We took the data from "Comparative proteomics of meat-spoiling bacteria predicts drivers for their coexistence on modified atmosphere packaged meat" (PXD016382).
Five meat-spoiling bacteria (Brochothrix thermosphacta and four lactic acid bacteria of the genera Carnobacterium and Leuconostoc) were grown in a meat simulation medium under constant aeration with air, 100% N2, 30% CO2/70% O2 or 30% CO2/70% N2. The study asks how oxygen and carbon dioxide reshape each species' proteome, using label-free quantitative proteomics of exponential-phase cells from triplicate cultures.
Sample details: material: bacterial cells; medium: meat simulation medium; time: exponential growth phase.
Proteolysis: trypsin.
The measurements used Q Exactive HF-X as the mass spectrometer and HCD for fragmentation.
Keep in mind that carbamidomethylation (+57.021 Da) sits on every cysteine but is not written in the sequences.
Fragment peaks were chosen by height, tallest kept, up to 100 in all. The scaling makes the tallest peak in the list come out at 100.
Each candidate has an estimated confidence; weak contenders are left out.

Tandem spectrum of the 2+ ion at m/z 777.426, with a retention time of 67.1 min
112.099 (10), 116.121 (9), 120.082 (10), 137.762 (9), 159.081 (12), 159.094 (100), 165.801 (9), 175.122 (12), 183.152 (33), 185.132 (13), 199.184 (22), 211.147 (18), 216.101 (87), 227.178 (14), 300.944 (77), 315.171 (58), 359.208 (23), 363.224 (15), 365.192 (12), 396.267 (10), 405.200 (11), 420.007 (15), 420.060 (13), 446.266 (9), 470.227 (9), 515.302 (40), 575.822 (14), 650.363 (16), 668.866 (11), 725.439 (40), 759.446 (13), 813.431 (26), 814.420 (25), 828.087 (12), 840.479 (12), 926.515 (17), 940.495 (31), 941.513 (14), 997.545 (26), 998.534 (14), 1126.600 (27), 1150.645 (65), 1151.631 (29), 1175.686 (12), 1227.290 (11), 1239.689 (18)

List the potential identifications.
TNVLEAIYTLAM(+15.99)AK
Probability correct: 0.99

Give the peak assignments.
b2 at 216.101; b3 at 315.171; y3 at 365.192; y6 at 650.363; y7 at 813.431; y8 at 926.515; y9 at 997.545; y10 at 1126.600; y11-64 at 1175.686; y11 at 1239.689